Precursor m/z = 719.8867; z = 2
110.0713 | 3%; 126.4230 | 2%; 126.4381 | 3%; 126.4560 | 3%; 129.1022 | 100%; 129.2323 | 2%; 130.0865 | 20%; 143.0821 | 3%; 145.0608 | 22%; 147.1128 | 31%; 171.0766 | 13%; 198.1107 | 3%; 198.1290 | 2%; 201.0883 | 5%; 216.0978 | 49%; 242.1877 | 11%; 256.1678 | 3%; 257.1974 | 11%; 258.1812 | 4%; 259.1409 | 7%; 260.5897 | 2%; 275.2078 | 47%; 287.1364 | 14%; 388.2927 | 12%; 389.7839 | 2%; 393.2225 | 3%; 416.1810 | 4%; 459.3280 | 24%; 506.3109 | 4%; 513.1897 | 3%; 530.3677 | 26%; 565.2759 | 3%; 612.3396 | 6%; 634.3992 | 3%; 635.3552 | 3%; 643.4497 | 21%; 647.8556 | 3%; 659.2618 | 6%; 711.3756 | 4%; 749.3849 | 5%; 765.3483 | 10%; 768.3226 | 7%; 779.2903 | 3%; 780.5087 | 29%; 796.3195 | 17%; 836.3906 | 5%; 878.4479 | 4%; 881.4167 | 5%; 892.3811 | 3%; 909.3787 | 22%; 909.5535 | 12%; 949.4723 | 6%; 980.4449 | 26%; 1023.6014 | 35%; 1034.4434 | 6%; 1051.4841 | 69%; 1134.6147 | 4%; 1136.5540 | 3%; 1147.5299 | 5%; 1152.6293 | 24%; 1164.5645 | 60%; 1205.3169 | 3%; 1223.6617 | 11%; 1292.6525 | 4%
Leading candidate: SGAAENEHLAAIKK (confidence 0.99)
Modifications: none; Theoretical neutral mass: 1437.7576 Da; Share of listed intensity explained: 87%; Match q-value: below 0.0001; Protein match: Peroxisomal hydratase-dehydrogenase-epimerase (SMACR_09269, A0A8S8ZHD1)
Marked peaks:
110.0713 | 3% (immonium H); 126.4230 | 2% (n/a); 126.4381 | 3% (n/a); 126.4560 | 3% (n/a); 129.1022 | 100% (y1-H2O); 129.2323 | 2% (n/a); 130.0865 | 20% (y1-NH3); 143.0821 | 3% (int. AA); 145.0608 | 22% (b2); 147.1128 | 31% (y1); 171.0766 | 13% (n/a); 198.1107 | 3% (n/a); 198.1290 | 2% (n/a); 201.0883 | 5% (int. AE); 216.0978 | 49% (b3); 242.1877 | 11% (int. IK); 256.1678 | 3% (int. LAA); 257.1974 | 11% (y2-H2O); 258.1812 | 4% (y2-NH3); 259.1409 | 7% (a4); 260.5897 | 2% (n/a); 275.2078 | 47% (y2); 287.1364 | 14% (b4); 388.2927 | 12% (y3); 389.7839 | 2% (n/a); 393.2225 | 3% (int. HLAA); 416.1810 | 4% (b5); 459.3280 | 24% (y4); 506.3109 | 4% (n/a); 513.1897 | 3% (b6-NH3); 530.3677 | 26% (y5); 565.2759 | 3% (n/a); 612.3396 | 6% (y11++); 634.3992 | 3% (n/a); 635.3552 | 3% (n/a); 643.4497 | 21% (y6); 647.8556 | 3% (y12++); 659.2618 | 6% (b7); 711.3756 | 4% (prec-NH3++); 749.3849 | 5% (n/a); 765.3483 | 10% (n/a); 768.3226 | 7% (a8); 779.2903 | 3% (b8-NH3); 780.5087 | 29% (y7); 796.3195 | 17% (b8); 836.3906 | 5% (n/a); 878.4479 | 4% (n/a); 881.4167 | 5% (n/a); 892.3811 | 3% (b9-NH3); 909.3787 | 22% (n/a); 909.5535 | 12% (y8); 949.4723 | 6% (n/a); 980.4449 | 26% (b10); 1023.6014 | 35% (y9); 1034.4434 | 6% (b11-NH3); 1051.4841 | 69% (b11); 1134.6147 | 4% (y10-H2O); 1136.5540 | 3% (n/a); 1147.5299 | 5% (b12-NH3); 1152.6293 | 24% (y10); 1164.5645 | 60% (b12); 1205.3169 | 3% (n/a); 1223.6617 | 11% (y11); 1292.6525 | 4% (b13)

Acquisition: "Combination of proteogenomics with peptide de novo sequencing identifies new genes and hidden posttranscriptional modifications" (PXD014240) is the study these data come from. Species sampled: Sordaria macrospora. Experimental condition: strain: R19027 (wild type); genotype: wild type; genome: PRJNA391581; material: mycelium; time: 7 days; medium: BMM liquid medium; method: trypsin digestion, pH 8. Digestion enzyme: trypsin.